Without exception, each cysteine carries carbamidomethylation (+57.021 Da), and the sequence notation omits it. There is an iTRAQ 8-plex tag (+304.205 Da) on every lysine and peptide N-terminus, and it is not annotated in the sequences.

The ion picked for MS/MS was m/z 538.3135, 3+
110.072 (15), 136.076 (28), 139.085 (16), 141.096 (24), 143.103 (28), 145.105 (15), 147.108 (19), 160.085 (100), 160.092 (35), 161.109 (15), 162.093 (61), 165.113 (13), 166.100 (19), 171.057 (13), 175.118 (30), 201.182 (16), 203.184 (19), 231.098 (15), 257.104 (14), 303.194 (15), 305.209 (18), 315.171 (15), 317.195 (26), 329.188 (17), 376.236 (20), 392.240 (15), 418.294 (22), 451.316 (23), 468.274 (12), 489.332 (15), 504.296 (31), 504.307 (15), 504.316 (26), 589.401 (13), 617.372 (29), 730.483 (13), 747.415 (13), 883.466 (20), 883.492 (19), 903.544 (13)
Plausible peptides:
1. AQLLGGAQLQPGR (fairly high)
Modifications: only the fixed ones | Molecular formula: C63[13C]7H121N22[15N]O20 | Calculated monoisotopic mass: 1611.9363 Da | Protein: Protein PAT1 homolog 1 (Patl1, Q3TC46) | Residues: 264-276 | Species: Mus musculus | Measured neutral mass: 1611.919 Da | Residues whose order the peaks leave open: A1-Q2, G5-Q10, P11-G12
Peak identities: y1 = 175.118; y3 = 329.188; y9 = 883.466; b2 = 504.307; b4 = 730.483; a3 = 589.401; cleaved tag = 305.209

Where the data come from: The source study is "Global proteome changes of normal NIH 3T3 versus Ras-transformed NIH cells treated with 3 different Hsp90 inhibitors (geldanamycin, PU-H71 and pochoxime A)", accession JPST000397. The sample under study is from Mus musculus. Conditions of this sample: material: cultured fibroblast cells; time: 24 h treatment; medium: DMEM with 10% fetal bovine serum; mixed in run: normal NIH-3T3 and Ras-transformed NIH-3T3 cells treated with vehicle (DMSO), geldanamycin, PU-H71 or pochoxime A. Peptides were generated by digestion with trypsin. Measured on TripleTOF 5600.